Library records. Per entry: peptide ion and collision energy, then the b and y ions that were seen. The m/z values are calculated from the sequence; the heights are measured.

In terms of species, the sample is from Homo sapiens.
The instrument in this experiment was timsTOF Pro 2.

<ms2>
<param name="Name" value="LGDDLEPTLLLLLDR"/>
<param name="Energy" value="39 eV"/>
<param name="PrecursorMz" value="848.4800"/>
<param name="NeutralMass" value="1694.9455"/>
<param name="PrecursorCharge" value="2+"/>
<mz_values>286.140 401.167 403.230 514.251 516.314 629.398 643.293 740.346 742.482 841.394 855.566 954.478 956.614 1053.667 1067.562 1180.646 1182.709 1295.793</mz_values>
<intensity_values>79 58 82 44 69 55 73 50 100 28 36 22 26 70 20 69 36 32</intensity_values>
<assignment>"b3+" "b4+" "y3+" "b5+" "y4+" "y5+" "b6+" "b7+" "y6+" "b8+" "y7+" "b9+" "y8+" "y9+" "b10+" "b11+" "y10+" "y11+"</assignment>
</ms2>

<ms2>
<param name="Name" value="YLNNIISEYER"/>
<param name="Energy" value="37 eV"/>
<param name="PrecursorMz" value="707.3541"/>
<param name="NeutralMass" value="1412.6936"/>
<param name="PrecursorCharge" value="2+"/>
<mz_values>391.198 683.299 796.384 909.468 1023.511 1137.553 1250.638</mz_values>
<intensity_values>52 34 100 31 85 69 58</intensity_values>
<assignment>"b3+" "y5+" "y6+" "y7+" "y8+" "y9+" "y10+"</assignment>
</ms2>

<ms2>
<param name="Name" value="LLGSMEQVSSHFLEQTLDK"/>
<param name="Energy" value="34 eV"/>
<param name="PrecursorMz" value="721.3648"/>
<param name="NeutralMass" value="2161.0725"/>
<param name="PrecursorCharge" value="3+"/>
<mz_values>227.175 262.140 375.224 476.271 497.266 502.269 604.330 652.828 702.362 733.373 759.371 766.391 830.912 846.457 896.433 939.949 968.459 993.525 1025.001 1130.584 1217.616 1304.648 1403.717</mz_values>
<intensity_values>45 100 48 48 47 41 50 43 48 33 38 81 37 40 52 38 67 11 38 32 36 48 58</intensity_values>
<assignment>"b2+" "y2+" "y3+" "y4+" "y8++" "b5+" "y5+" "y11++" "y12++" "y6+" "b7+" "y13++" "y14++" "y7+" "y15++" "y16++" "y17++" "y8+" "y18++" "y9+" "y10+" "y11+" "y12+"</assignment>
</ms2>

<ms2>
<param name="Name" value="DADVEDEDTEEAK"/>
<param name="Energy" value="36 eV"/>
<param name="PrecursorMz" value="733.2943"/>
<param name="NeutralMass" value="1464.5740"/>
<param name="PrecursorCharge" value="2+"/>
<mz_values>302.098 347.193 401.167 476.235 530.209 577.283 692.310 821.352 889.306 936.379 990.353 1065.422 1164.490 1279.517</mz_values>
<intensity_values>100 90 52 20 38 52 61 85 54 21 28 66 24 44</intensity_values>
<assignment>"b3+" "y3+" "b4+" "y4+" "b5+" "y5+" "y6+" "y7+" "b8+" "y8+" "b9+" "y9+" "y10+" "y11+"</assignment>
</ms2>

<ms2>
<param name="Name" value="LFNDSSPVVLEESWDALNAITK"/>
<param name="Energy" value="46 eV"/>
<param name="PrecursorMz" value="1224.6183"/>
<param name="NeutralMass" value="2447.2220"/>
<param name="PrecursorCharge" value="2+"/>
<mz_values>361.245 432.282 490.230 546.325 577.262 659.409 664.294 730.446 845.473 860.415 959.483 1072.567 1118.584 1376.669</mz_values>
<intensity_values>46 60 63 95 78 26 51 53 40 37 100 77 46 36</intensity_values>
<assignment>"y3+" "y4+" "b4+" "y5+" "b5+" "y6+" "b6+" "y7+" "y8+" "b8+" "b9+" "b10+" "y10+" "y12+"</assignment>
</ms2>